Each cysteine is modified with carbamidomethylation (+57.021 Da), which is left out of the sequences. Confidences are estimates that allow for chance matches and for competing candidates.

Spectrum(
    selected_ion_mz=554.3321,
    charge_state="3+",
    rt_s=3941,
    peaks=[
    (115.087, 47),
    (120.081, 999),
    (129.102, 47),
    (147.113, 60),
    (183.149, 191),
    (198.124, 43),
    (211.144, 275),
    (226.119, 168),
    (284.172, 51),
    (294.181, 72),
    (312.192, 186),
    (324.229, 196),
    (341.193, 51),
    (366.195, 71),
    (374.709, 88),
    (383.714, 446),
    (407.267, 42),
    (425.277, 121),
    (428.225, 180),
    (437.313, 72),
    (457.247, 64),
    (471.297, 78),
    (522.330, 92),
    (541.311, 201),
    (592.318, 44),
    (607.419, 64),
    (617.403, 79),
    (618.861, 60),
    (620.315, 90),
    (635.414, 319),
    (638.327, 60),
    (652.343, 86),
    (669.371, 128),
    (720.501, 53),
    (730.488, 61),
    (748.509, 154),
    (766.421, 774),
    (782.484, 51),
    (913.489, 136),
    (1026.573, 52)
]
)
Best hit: LPLTPLLFPQISGHK
Reliability: high, 95%
Mods: none; Intensity explained: 91%; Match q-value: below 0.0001; Species: Photorhabdus laumondii; Stretches of unproven order: L1-P2
Peak labels: 147.113: y(1), 284.172: y(2), 341.193: y(3), 428.225: y(4), 541.311: y(5), 669.371: y(6), 766.421: y(7), 383.714: y(7)(2+), 913.489: y(8), 457.247: y(8)(2+), 1026.573: y(9), 618.861: y(11)(2+), 211.144: b(2), 324.229: b(3), 425.277: b(4), 522.330: b(5), 635.414: b(6), 129.102: y(1)-H2O, 652.343: y(6)-NH3, 374.709: y(7)-H2O(2+), 407.267: b(4)-H2O, 617.403: b(6)-H2O, 730.488: b(7)-H2O, 183.149: a(2), 607.419: a(6), 198.124: internal PQ-CO, 226.119: internal PQ, 294.181: internal PLT-H2O, 312.192: internal PLT, 471.297: internal PLLF, 620.315: internal PQISGH, 120.081: imm F

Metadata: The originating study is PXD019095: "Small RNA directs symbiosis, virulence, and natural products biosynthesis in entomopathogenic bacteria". Biological source: Photorhabdus laumondii. Digested with trypsin. Instrument | Q Exactive.